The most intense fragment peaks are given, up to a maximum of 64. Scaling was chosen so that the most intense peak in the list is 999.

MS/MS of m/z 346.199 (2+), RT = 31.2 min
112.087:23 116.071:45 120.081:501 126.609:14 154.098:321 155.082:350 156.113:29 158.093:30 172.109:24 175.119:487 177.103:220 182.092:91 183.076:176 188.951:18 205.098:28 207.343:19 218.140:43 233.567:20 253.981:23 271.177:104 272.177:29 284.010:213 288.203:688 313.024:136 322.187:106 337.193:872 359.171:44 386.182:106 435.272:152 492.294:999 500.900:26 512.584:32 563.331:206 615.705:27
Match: QAGFIR
Match probability: 99%
Chemical formula: C31H50N10O8
Share of listed intensity explained: 76%
Bonds covered: 5 of 5
Source protein: Mitochondrial ornithine transporter 1 (SLC25A15, Q9Y619)
Protein positions: 246-251
Taxon: Homo sapiens
Measured neutral mass: 690.383 Da
Order taken from the database: none
What each peak is:
mz,ion
492.294,y4
337.193,precursor-H2O 2+
288.203,y2
120.081,imm(F)
175.119,y1
177.103,GF-CO internal
563.331,y5
183.076,b2-NH3
435.272,y3
386.182,b4-H2O
271.177,y2-NH3
182.092,b2-H2O
158.093,y1-NH3
205.098,GF internal
172.109,a2
112.087,imm(R-NH3)

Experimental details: The sample derives from Homo sapiens. Peptides were generated by digestion with trypsin. Fragmentation method: HCD.